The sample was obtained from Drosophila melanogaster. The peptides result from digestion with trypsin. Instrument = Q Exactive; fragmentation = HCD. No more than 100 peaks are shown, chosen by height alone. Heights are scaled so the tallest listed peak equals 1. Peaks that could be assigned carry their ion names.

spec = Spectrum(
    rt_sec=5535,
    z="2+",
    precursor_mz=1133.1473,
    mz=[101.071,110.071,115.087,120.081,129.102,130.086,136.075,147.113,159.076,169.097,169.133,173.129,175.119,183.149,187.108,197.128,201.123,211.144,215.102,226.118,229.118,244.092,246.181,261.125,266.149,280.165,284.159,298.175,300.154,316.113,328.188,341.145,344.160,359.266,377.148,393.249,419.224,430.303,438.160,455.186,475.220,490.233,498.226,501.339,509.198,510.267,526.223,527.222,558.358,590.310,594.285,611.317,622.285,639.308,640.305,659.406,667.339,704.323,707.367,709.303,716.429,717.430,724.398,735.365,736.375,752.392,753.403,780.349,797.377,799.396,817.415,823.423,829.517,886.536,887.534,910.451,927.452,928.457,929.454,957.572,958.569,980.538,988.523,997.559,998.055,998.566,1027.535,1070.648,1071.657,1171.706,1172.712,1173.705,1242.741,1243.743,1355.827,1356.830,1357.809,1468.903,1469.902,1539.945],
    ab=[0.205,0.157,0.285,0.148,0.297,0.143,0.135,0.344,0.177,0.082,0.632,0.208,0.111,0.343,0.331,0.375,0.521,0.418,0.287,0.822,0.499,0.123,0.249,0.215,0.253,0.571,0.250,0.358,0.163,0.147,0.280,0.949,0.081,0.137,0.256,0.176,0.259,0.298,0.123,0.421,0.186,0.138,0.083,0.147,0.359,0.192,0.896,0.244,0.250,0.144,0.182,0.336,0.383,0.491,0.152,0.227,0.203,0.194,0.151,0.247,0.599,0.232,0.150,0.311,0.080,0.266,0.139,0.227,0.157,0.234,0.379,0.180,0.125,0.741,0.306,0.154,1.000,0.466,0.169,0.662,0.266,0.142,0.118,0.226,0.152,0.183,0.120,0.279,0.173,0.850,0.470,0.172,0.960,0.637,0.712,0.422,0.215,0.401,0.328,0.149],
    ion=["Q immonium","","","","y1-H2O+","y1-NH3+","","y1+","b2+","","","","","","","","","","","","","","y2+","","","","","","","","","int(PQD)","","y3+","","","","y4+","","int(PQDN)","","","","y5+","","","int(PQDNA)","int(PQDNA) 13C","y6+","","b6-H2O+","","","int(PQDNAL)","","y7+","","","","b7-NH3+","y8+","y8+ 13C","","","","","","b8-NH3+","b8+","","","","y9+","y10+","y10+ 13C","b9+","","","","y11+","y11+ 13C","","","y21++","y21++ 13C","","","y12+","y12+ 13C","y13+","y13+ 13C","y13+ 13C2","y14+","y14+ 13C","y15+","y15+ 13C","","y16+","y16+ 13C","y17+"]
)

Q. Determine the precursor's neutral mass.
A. Result 2264.280 Da; calc: (m/z − 1.00728) × 2.

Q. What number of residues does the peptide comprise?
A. A total of 24 residues.

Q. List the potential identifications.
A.
  SALPQDNALLATLAGLGTGAAIVK: confident

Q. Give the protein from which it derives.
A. GEO09659p1 (Dmel\CG13220, Q6NP72), residues 115 to 138.

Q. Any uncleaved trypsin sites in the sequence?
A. Count: 0.

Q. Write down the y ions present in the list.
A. y1, y2, y3, y4, y5, y6, y7, y8, y9, y10, y11, y12, y13, y14, y15, y16, y17 and y21.

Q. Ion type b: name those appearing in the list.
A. b2, b8 and b9.